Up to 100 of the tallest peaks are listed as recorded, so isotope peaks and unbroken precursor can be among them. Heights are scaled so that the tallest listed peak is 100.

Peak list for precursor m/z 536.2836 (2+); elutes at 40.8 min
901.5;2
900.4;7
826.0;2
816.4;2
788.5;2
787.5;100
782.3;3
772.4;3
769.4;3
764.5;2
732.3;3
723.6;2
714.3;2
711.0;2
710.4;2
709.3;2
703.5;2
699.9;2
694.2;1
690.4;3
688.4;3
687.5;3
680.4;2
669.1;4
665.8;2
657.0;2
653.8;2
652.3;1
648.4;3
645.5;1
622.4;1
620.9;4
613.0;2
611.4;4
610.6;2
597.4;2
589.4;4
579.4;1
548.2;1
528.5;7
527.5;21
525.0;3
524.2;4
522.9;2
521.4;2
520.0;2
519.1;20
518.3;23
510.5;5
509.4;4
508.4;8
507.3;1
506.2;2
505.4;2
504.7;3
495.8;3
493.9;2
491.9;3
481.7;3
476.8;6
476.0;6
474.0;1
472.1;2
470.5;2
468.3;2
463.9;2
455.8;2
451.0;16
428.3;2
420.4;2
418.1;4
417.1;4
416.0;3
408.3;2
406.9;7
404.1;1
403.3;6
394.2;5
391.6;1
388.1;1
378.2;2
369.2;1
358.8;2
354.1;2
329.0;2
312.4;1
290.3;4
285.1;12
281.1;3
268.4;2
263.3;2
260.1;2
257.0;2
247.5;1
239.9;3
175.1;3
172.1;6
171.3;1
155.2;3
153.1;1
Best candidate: GNLPTWLDR (99%)
Precursor error: +1.6 ppm; Intensity explained: 40%; Cleavages seen: 6 of 8; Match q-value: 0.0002; Measured neutral mass: 1070.553 Da; Order taken from the database: G1-N2, D8-R9
Explained peaks:
mz,ion
155.2,b2-NH3
172.1,b2
285.1,b3
290.3,y2
403.3,y3
404.1,y3 M+1
451.0,y7^2
527.5,p-H2O^2
589.4,y4
690.4,y5
787.5,y6
788.5,y6 M+1

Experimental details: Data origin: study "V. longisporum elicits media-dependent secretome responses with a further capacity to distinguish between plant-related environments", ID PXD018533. The sample comes from Verticillium longisporum. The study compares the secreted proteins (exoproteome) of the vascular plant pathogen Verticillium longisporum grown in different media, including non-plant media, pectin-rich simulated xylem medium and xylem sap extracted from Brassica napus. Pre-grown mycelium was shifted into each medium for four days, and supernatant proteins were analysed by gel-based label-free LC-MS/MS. Recorded for this sample: strain: Vl43; material: culture supernatant (exoproteome); medium: simulated xylem medium; time: 4 days in test medium after 4 days pre-culture. The sample was digested using trypsin. Instrument: LTQ Orbitrap Velos, CID. MS2 resolution: low (0.5 m/z tolerance).